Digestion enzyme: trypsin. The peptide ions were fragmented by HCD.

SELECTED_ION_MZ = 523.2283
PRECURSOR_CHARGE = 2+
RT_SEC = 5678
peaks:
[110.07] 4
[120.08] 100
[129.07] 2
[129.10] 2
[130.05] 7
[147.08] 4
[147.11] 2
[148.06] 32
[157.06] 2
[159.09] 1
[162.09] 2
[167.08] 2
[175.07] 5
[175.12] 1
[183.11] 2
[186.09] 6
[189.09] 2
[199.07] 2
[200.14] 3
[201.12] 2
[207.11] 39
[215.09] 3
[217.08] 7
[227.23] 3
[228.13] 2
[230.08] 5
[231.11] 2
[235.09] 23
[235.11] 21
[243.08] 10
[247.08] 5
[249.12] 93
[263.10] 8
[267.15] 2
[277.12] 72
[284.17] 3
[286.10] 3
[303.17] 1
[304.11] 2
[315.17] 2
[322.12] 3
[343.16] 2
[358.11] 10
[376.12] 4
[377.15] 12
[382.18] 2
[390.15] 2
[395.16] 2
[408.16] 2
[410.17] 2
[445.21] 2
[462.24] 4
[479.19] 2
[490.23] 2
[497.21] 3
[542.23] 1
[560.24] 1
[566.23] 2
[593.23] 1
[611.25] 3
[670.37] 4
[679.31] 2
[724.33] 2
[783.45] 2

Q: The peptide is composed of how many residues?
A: The peptide has 9 residues.

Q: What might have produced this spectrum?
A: SFFDNISSE
P(correct): 99%
Lower-ranked matches: -

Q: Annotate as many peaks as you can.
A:
* 120.08 = imm(F)
* 207.11 = a2
* 148.06 = y1
* 235.09 = y2
* 235.11 = b2
* 377.15 = int. FDN
* 263.10 = int. FD
* 130.05 = y1-H2O
* 217.08 = y2-H2O
* 175.07 = int. SS
* 230.08 = int. DN
* 147.08 = int. SS-CO
* 611.25 = b5
* 200.14 = int. NI-CO
* 322.12 = y3
* 497.21 = b4
* 490.23 = int. FDNI
* 724.33 = b6
* 228.13 = int. NI
* 304.11 = y3-H2O
* 343.16 = int. DNI
* 382.18 = b3
* 201.12 = int. IS
* 315.17 = int. NIS
* 410.17 = int. FFD
* 479.19 = b4-H2O
* 183.11 = int. IS-H2O
* 157.06 = int. SS-H2O
* 593.23 = b5-H2O